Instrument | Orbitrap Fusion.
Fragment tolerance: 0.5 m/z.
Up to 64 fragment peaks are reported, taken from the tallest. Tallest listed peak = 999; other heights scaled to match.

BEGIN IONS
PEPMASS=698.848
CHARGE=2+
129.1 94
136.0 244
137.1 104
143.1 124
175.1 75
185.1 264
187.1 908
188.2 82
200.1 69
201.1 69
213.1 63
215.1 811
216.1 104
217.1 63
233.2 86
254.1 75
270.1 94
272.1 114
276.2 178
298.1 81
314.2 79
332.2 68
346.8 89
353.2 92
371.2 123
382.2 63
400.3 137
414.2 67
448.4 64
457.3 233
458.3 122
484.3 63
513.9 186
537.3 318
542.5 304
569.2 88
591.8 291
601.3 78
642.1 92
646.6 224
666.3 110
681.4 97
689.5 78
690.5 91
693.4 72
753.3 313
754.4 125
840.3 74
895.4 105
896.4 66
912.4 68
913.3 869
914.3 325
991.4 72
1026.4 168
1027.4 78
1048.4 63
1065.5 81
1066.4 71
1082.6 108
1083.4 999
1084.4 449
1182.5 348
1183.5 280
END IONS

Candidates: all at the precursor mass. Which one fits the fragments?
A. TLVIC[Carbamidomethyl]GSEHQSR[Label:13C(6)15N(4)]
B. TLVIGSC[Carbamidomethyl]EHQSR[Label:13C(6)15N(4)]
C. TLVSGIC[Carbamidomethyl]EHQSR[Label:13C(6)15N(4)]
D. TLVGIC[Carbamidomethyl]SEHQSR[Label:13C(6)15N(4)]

Candidate D. How many b and y ions does each candidate match? 12 for A, 15 for B, 13 for C and 18 for D.

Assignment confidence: almost certain
Assigned peaks: 185.1 is y1, 187.1 is a2, 215.1 is b2, 254.1 is y2-H2O, 272.1 is y2, 314.2 is b3, 353.2 is b4-H2O, 371.2 is b4, 382.2 is y3-H2O, 400.3 is y3, 457.3 is y7^2, 484.3 is b5, 513.9 is y8^2, 537.3 is y4, 542.5 is y9^2, 591.8 is y10^2, 666.3 is y5, 753.3 is y6, 754.4 is y6 isotope, 895.4 is y7-H2O, 896.4 is y7-H2O isotope, 913.3 is y7, 914.3 is y7 isotope, 1026.4 is y8, 1027.4 is y8 isotope, 1065.5 is y9-H2O, 1083.4 is y9, 1084.4 is y9 isotope, 1182.5 is y10, 1183.5 is y10 isotope